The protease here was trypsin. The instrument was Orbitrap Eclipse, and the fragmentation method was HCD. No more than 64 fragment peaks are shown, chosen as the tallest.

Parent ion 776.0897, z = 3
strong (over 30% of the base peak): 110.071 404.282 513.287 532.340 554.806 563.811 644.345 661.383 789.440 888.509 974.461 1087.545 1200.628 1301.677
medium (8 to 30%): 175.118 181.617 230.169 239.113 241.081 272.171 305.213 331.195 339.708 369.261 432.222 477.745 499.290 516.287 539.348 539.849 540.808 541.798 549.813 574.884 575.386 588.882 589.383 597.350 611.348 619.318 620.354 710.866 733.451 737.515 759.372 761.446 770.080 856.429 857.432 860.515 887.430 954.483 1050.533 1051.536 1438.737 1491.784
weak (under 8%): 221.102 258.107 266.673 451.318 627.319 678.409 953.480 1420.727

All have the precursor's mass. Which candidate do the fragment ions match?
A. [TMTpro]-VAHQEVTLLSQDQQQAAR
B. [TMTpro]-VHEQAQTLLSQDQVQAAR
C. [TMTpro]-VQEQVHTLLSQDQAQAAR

Candidate C. Matching b and y ions: 2 for A, 2 for B and 18 for C.

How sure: 90%
Labelled peaks: 110.071 Imm-H, 175.118 y1, 221.102 internal-HT-18, 239.113 internal-HT, 258.107 internal-QE, 305.213 tag ion, 404.282 b1, 513.287 b6(2+), 516.287 y5, 532.340 b2, 554.806 b7-18(2+), 563.811 b7(2+), 611.348 b8-18(2+), 620.354 b8(2+), 627.319 y6-17, 644.345 y6, 661.383 b3, 710.866 y13-18(2+), 759.372 y7, 761.446 a4, 770.080 parent-18(3+), 789.440 b4, 860.515 a5, 887.430 y8, 888.509 b5, 953.480 y17-17(2+), 974.461 y9, 1087.545 y10, 1200.628 y11, 1301.677 y12, 1420.727 y13-18, 1438.737 y13